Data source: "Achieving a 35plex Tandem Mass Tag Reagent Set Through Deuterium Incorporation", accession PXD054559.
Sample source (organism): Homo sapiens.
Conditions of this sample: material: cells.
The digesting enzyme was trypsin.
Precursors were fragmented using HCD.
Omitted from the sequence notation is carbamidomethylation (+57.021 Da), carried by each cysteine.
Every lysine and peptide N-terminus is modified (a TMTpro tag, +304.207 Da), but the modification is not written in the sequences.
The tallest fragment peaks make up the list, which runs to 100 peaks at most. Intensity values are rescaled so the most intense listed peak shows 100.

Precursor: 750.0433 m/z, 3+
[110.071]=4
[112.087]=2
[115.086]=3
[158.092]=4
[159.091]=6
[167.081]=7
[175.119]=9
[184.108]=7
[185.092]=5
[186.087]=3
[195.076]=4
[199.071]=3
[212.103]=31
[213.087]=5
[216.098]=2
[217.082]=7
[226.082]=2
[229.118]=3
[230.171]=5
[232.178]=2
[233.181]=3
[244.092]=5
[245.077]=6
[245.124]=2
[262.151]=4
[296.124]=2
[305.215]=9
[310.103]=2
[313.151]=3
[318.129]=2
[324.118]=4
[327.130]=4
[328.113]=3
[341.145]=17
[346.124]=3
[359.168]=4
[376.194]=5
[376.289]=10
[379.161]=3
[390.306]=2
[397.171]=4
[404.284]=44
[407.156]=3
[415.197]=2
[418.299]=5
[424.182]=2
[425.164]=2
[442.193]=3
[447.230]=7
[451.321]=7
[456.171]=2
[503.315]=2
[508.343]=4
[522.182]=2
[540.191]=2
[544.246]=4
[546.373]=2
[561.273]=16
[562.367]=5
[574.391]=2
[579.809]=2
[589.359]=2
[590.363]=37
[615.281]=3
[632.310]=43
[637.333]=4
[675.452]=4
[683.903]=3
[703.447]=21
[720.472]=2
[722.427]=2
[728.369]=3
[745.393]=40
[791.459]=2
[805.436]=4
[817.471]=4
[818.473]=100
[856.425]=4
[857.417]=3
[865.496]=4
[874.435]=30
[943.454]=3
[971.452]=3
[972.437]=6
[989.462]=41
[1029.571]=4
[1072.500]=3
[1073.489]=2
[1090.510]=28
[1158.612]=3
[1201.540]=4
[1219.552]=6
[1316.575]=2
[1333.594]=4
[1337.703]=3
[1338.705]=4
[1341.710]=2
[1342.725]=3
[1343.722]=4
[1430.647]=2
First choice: VWLDPNETN[Deamidated]EIANANSR (high)
Mods: deamidation on N9; Calculated mass: 2247.1092 Da; Share of listed intensity explained: 83%; Cleavages seen: 16 of 16; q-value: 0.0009; From protein: Large ribosomal subunit protein eL19 (RPL19, P84098); Protein positions: 22-38; Species: Homo sapiens; Order taken from the database: none
Explained peaks: 112.087 [Imm-R-NH3], 158.092 [y(1)-NH3], 159.091 [Imm-W], 175.119 [y(1)], 184.108 [internal PN-CO], 185.092 [internal DP-CO], 186.087 [internal AN], 199.071 [internal TN[Deamidated]-H2O], 212.103 [internal PN], 213.087 [internal DP], 216.098 [internal NE-CO], 217.082 [internal TN[Deamidated]], 226.082 [internal NE-H2O], 229.118 [internal LD], 244.092 [internal NE], 245.077 [internal N[Deamidated]E], 245.124 [y(2)-NH3], 262.151 [y(2)], 305.215 [tag ion], 327.130 [internal DPN], 328.113 [internal ETN[Deamidated]-H2O], 341.145 [internal PNE], 346.124 [internal ETN[Deamidated]], 359.168 [y(3)-NH3], 376.194 [y(3)], 376.289 [a(1)], 404.284 [b(1)], 415.197 [internal WLD], 442.193 [internal PNET], 447.230 [y(4)], 456.171 [internal DPNE], 544.246 [y(5)-NH3], 561.273 [y(5)], 562.367 [a(2)], 590.363 [b(2)], 615.281 [y(6)-NH3], 632.310 [y(6)], 675.452 [a(3)], 703.447 [b(3)], 728.369 [y(7)-NH3], 745.393 [y(7)], 818.473 [b(4)], 856.425 [y(8)-H2O], 857.417 [y(8)-NH3], 874.435 [y(8)], 971.452 [y(9)-H2O], 972.437 [y(9)-NH3], 989.462 [y(9)], 1029.571 [b(6)], 1072.500 [y(10)-H2O], 1073.489 [y(10)-NH3], 1090.510 [y(10)], 1158.612 [b(7)], 1201.540 [y(11)-H2O], 1219.552 [y(11)], 1316.575 [y(12)-NH3], 1333.594 [y(12)], 1430.647 [y(13)]